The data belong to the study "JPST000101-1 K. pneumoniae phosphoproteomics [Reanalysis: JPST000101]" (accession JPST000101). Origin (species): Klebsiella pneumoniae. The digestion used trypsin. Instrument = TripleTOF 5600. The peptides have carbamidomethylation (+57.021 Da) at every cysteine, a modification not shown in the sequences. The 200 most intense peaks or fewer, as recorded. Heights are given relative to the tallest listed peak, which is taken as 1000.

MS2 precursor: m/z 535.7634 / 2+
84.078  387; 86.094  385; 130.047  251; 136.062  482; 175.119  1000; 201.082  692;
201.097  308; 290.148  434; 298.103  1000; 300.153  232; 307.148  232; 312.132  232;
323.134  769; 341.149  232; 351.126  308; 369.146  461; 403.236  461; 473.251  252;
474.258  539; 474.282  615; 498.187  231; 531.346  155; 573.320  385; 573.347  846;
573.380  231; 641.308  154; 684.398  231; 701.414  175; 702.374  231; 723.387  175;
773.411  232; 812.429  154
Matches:
1) (-17.03)-QGEAEVAIDR (0.99)
Mods: cyclisation to pyroglutamate on the N-terminus
Molecular formula: C44H71N13O18
Theoretical neutral mass: 1069.5040 Da
Bonds covered: 7 of 9
Precursor neutral mass: 1069.512 Da
Order not fixed by the main ion series: Q1-E3
What each peak is:
175.119	y1 +R
290.148	y2 +D
403.236	y3 +I
474.258	y4 +A
573.347	y5 +V
702.374	y6 +E
773.411	y7 +A
298.103	b3 +(-17.03)-QGE
369.146	b4 +A
498.187	b5 +E
351.126	b4-H2O
341.149	a4
86.094	immonium L/I